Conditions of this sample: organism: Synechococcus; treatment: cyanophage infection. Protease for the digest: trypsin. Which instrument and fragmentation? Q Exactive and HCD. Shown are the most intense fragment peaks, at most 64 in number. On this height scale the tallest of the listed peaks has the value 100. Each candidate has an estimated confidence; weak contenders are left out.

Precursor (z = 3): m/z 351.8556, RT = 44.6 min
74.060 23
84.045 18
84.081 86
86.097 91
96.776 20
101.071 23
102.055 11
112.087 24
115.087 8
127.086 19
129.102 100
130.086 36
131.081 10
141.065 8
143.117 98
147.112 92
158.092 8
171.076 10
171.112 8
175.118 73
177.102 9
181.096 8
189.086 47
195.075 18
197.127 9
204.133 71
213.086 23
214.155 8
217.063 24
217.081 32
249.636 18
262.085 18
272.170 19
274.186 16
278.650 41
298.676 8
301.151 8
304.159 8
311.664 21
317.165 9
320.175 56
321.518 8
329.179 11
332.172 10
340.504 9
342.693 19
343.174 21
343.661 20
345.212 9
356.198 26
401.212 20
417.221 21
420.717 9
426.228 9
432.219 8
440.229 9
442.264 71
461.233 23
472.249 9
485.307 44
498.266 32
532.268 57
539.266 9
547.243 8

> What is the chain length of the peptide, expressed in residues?
Residue count: 8.

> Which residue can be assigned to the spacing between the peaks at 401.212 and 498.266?
The separation is 97.054, consistent with proline (P) at residue mass 97.053.

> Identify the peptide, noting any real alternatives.
1. [+57.0215]-REGRPPER: probable, 85%
2. other: outside chance, 15%

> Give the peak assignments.
84.045 is E-H2O immonium; 102.055 is E immonium; 112.087 is R-NH3 immonium; 158.092 is y1-NH3; 175.118 is y1; 249.636 is y4++; 278.650 is b4++; 304.159 is y2; 343.174 is b2; 356.198 is y6++; 401.212 is y3; 420.717 is y7++; 440.229 is b7++; 498.266 is y4; 539.266 is b4-NH3

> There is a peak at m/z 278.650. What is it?
You are looking at b4++ at m/z 278.650, which corresponds to the first 4 residues (REGR), charge 2+.

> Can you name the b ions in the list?
b2, b4 and b7.

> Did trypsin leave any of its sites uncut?
1 left uncut: after R1.